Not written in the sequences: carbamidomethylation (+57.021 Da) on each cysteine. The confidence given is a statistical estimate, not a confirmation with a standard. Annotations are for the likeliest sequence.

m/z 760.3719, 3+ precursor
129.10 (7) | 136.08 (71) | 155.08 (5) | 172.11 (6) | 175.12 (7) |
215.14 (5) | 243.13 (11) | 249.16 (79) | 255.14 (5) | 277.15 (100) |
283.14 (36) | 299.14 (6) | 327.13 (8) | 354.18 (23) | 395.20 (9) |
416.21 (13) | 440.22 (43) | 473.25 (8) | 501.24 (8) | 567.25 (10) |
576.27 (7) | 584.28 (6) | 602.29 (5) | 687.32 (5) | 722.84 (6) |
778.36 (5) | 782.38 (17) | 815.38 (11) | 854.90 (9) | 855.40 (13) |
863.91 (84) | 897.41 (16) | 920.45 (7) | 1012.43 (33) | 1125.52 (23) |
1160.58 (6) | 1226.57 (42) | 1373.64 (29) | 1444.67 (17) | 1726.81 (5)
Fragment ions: 136.08 is immonium Y, 155.08 is internal-PG, 175.12 is y1, 215.14 is internal-TI, 249.16 is a2, 277.15 is b2, 283.14 is internal-PGQ, 299.14 is internal-YY-CO, 327.13 is internal-YY, 354.18 is internal-PGQA, 440.22 is b3, 501.24 is internal-PGQAF, 567.25 is y5, 602.29 is internal-PGQAFT, 687.32 is y12²⁺, 722.84 is y13²⁺, 778.36 is y14-NH3²⁺, 782.38 is y7, 815.38 is y15²⁺, 854.90 is y16-H2O²⁺, 855.40 is y16-NH3²⁺, 863.91 is y16²⁺, 897.41 is y8, 920.45 is y17²⁺, 1012.43 is y9, 1125.52 is y10, 1226.57 is y11, 1373.64 is y12, 1444.67 is y13, 1726.81 is y16
Peptide matches: {"IYYIPGQAFTIDDSKSSSMR": "99%"}
Mods: none | Molecular formula: C101H155N25O33S | Monoisotopic mass: 2278.0940 Da | Share of listed intensity explained: 90% | Organism: Fervidobacterium pennivorans | Precursor neutral mass: 2278.094 Da

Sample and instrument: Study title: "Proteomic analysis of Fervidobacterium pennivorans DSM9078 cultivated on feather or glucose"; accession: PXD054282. The sample material stems from Fervidobacterium pennivorans DSM 9078. Experimental condition: strain: DSM 9078; genome: CP003260. Proteolysis was carried out with trypsin. The instrument in this experiment was Orbitrap Exploris 480.